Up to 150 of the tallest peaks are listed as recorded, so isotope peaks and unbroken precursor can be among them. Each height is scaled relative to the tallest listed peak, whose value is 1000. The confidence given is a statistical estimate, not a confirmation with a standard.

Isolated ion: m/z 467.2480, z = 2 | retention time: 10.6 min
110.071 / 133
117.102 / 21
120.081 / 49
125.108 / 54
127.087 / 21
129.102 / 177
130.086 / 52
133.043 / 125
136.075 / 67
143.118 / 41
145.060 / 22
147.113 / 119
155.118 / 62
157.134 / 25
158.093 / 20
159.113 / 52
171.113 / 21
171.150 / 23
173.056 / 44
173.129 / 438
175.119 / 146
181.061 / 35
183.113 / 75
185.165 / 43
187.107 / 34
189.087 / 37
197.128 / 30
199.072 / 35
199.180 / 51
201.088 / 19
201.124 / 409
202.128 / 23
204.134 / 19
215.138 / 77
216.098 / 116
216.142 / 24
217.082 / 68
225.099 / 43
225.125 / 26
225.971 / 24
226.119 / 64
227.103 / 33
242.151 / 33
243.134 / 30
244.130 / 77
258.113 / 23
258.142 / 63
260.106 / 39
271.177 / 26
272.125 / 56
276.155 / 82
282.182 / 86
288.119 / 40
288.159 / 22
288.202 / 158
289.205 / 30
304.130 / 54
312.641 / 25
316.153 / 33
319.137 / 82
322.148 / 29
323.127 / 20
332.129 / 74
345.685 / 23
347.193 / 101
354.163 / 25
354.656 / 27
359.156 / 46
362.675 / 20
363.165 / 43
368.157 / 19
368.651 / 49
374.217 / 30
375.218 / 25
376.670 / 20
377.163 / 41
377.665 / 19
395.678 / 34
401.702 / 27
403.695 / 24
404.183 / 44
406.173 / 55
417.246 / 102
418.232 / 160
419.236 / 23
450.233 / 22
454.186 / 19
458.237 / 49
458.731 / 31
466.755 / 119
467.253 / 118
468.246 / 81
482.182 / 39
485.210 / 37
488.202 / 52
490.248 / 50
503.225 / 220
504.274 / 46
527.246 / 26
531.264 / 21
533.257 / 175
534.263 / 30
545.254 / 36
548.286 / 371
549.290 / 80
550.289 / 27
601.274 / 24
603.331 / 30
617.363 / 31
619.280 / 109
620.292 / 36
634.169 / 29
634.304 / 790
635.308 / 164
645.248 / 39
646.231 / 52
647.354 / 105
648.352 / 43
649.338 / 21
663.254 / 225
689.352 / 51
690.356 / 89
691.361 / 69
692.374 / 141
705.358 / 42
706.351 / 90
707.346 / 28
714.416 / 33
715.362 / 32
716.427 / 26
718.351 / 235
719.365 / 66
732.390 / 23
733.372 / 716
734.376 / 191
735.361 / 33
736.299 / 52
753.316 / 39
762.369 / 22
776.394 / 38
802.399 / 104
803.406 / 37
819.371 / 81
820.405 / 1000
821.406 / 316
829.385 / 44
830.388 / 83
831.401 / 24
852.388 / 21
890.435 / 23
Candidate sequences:
#1 LSVTDAAEK | 0.99
Modified residues: none
Molecular formula: C39H68N10O16
Calculated monoisotopic mass: 932.4815 Da
Error: -0.0 ppm
Matched intensity: 48%
Bond coverage: 8 of 8
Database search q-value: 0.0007
Observed mass: 932.481 Da
Stretches of unproven order: none
Interpreted peaks:
820.405  y8
634.304  y6
733.372  y7
173.129  a2
201.124  b2
821.406  y8+i
734.376  y7+i
129.102  y1-H2O
533.257  y5
635.308  y6+i
418.232  y4
147.113  y1
802.399  y8-H2O
347.193  y3
282.182  b3-H2O
276.155  y2
183.113  b2-H2O
217.082  int. TD
258.142  y2-H2O
272.125  int. AAE
159.113  int. SV-CO
130.086  y1-NH3
359.156  int. TDAA
288.119  int. TDA
803.406  y8-H2O+i
189.087  int. TD-CO
199.072  int. TD-H2O
187.107  int. SV
316.153  int. VTD
715.362  y7-H2O
458.731  prec-NH3^2
534.263  y5+i
401.702  y8-H2O^2
202.128  b2+i
419.236  y4+i
201.088  int. AE

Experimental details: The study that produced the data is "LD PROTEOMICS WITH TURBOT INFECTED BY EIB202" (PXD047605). Species of origin: Scophthalmus maximus. Conditions of this sample: material: liver lipid droplets; time: 48 hours post-injection; treatment: PBS injection (control). Proteolytic enzyme: trypsin. These are HCD spectra acquired on Q Exactive HF.